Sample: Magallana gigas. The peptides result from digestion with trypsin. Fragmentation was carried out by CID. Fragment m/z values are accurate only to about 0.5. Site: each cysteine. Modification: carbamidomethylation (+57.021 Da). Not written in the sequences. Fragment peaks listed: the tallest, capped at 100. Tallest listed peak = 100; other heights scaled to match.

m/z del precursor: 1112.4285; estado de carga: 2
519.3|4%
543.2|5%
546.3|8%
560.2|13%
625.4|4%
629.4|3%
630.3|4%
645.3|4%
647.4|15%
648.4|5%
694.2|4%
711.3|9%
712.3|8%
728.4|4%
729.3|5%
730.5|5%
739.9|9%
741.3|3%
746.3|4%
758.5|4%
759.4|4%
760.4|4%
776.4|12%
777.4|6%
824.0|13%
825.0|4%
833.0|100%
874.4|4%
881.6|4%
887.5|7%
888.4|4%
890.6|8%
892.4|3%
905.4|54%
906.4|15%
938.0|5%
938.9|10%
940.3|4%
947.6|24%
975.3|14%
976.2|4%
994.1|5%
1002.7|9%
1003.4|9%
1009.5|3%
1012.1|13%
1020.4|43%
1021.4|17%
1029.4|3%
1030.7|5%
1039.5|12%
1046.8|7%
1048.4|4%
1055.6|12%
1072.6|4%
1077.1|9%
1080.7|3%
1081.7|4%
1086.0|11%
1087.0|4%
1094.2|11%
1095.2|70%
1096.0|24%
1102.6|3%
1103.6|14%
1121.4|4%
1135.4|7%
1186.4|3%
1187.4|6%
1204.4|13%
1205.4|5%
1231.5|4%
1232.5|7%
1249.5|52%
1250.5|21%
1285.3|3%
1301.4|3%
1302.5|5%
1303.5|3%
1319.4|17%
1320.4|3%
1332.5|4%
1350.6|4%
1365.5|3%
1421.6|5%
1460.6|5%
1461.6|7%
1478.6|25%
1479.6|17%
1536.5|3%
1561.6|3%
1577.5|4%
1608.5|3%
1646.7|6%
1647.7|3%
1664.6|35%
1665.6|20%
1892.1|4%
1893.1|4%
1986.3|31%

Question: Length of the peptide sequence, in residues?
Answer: Its length is 21 residues.

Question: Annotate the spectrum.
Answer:
546.3: y5+
647.4: y6+
776.4: y7+
905.4: y8+
1020.4: y9+
1135.4: y10+
1249.5: y11+
625.4: y11++
1421.6: y13+
711.3: y13++
1478.6: y14+
739.9: y14++
1664.6: y16+
833.0: y16++
890.6: y17++
947.6: y18++
1012.1: y19++
1055.6: y20++
560.2: b5+
746.3: b7+
975.3: b10+
1204.4: b12+
1319.4: b13+
1577.5: b15+
1039.5: b20++
629.4: y6-H2O+
630.3: y6-NH3+
887.5: y8-H2O+
1003.4: y9-NH3+
1231.5: y11-H2O+
1232.5: y11-NH3+
1460.6: y14-H2O+
1461.6: y14-NH3+
824.0: y16-H2O++
543.2: b5-NH3+
728.4: b7-H2O+
729.3: b7-NH3+
1186.4: b12-H2O+
1187.4: b12-NH3+
1301.4: b13-H2O+
1103.6: p-H2O++
648.4: y6+ 13C
777.4: y7+ 13C
906.4: y8+ 13C
976.2: b10+ 13C
1021.4: y9+ 13C
1205.4: b12+ 13C
1250.5: y11+ 13C
1320.4: b13+ 13C
1479.6: y14+ 13C
1665.6: y16+ 13C

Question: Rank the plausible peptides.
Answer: NSENDGEGGDNDDEETGRGEK [confident, 99%]